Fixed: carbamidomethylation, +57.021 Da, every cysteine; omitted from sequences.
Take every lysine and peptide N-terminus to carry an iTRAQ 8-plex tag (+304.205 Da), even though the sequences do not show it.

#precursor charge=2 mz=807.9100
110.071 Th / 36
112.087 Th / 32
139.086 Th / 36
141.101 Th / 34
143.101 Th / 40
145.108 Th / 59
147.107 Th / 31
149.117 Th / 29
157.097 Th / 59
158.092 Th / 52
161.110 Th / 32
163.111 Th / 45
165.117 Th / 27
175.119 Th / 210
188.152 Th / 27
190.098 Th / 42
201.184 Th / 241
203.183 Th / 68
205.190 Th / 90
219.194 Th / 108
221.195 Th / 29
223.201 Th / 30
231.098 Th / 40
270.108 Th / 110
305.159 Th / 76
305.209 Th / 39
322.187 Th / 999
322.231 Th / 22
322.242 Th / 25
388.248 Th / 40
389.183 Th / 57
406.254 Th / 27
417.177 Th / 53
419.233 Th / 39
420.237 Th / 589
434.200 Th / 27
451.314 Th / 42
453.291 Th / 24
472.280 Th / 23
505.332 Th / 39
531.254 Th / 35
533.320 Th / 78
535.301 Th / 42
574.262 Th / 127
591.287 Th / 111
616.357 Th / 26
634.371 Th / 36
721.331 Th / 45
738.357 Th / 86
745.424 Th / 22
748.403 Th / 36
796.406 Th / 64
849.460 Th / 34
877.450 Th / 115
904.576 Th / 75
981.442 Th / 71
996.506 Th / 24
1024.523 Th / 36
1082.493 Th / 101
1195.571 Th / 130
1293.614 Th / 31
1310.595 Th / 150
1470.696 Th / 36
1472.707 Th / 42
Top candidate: DITGGEFPGDFR
Est. probability: 99%
Alternatives: n/a
Modifications: only the fixed ones; Molecular formula: C65[13C]7H107N18[15N]O23; Backbone bonds with an ion: 8 of 11; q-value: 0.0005; Precursor neutral mass: 1613.805 Da
Ion assignments:
y1	175.119
y2	322.187
y5	591.287
y6	738.357
y7 2+	434.200
y9	981.442
y10	1082.493
y11	1195.571
b1	420.237
b2	533.320
b3	634.371
b5	748.403
b6	877.450
b7	1024.523
b10	1293.614
y1-NH3	158.092
y2-NH3	305.159
y5-NH3	574.262
y6-NH3	721.331
b3-H2O	616.357
a2	505.332
a6	849.460
internal PGD	270.108
internal FPGD	417.177
Imm-R-NH3	112.087
cleaved tag	305.209

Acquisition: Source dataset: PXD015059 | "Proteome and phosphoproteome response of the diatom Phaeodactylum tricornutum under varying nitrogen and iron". Taxonomy: Phaeodactylum tricornutum. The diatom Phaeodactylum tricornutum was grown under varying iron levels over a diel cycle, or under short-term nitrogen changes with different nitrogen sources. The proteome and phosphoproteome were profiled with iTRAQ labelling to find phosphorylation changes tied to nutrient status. Sample details: material: cells. The peptides come from proteins digested with trypsin. The mass spectrometer used for acquisition was LTQ Orbitrap Velos.